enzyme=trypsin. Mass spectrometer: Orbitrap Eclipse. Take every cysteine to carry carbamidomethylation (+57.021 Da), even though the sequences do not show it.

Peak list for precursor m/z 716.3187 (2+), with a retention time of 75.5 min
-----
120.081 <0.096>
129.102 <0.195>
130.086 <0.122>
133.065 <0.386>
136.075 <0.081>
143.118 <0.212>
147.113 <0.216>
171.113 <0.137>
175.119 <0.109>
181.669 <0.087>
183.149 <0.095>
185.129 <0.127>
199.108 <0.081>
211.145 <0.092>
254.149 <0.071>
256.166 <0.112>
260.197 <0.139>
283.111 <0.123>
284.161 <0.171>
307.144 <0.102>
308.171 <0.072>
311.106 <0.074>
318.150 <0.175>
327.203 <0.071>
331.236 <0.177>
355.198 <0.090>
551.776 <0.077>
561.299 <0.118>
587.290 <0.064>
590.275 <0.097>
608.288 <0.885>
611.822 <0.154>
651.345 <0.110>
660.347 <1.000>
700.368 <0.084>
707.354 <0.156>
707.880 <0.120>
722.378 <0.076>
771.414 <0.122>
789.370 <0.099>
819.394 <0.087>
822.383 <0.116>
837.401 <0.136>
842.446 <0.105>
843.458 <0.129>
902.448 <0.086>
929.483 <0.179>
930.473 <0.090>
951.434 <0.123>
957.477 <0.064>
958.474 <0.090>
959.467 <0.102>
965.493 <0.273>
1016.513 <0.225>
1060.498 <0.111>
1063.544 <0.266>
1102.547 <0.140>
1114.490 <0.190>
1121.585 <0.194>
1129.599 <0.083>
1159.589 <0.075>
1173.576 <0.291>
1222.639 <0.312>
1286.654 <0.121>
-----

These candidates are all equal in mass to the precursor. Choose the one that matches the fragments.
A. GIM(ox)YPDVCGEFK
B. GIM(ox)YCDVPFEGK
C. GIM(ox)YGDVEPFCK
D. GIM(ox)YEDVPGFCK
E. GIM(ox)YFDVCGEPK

D

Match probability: 0.99
Fragment ions: 120.08 = imm(F), 129.10 = y1-18, 130.09 = y1-17, 136.08 = imm(Y), 143.12 = a2, 147.11 = y1, 171.11 = b2, 254.15 = b3-64, 307.14 = y2, 318.15 = b3, 608.29 = y5, 707.35 = y6, 822.38 = y7, 951.43 = y8, 1114.49 = y9
Apparently also in the isolation window: LPTGVKDEFDALK, charge 2, m/z 716.89; its peaks: 211.15 = b2, 260.20 = y2, 331.24 = y3, 722.38 = y6, 837.40 = y7, 965.49 = y8, 1102.55 = b10, 1121.59 = y10, 1173.58 = b11, 1222.64 = y11